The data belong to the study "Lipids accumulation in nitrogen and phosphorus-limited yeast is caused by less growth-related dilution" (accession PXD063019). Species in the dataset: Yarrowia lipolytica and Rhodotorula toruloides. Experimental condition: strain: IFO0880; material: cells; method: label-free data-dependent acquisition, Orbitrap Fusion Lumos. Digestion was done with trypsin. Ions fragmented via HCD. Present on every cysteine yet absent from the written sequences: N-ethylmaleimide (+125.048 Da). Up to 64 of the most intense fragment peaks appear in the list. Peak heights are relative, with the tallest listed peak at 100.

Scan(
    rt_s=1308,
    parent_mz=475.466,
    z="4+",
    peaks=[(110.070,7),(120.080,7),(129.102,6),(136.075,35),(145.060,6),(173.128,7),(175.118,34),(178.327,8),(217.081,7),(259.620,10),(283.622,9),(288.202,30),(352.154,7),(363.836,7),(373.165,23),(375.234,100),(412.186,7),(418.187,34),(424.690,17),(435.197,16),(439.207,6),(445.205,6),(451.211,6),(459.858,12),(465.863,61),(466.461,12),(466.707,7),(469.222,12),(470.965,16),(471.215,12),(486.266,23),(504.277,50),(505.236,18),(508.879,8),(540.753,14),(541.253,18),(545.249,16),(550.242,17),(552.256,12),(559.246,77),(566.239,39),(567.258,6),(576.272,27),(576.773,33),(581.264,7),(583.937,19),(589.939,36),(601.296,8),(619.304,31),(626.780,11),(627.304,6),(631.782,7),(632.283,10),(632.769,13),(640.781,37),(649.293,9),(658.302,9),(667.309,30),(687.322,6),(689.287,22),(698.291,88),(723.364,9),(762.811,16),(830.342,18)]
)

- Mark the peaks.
  375.234: y3
698.291: b10^2
559.246: b8^2
465.863: b10^3
504.277: y4
566.239: b4
640.781: b9^2
589.939: y13^3
136.075: imm(Y)
175.118: y1
619.304: y5
667.309: y10^2
288.202: y2
486.266: y4-18
373.165: b8^3
689.287: b10-18^2
550.242: b8-18^2
470.965: prec-18^4
435.197: int. YRD
762.811: b11^2
552.256: int. HREE
471.215: prec-17^4
283.622: b4^2
658.302: y10-18^2
601.296: y5-18
508.879: b11^3
110.070: imm(H)
352.154: b5^2
217.081: int. ES
445.205: y10^3
451.211: b3

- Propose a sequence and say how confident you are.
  {"MYRDHREEYDESIR": "near certain"}

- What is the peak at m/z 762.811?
  mz=762.811; ion=b11^2; description=the first 11 residues (MYRDHREEYDE), charge 2+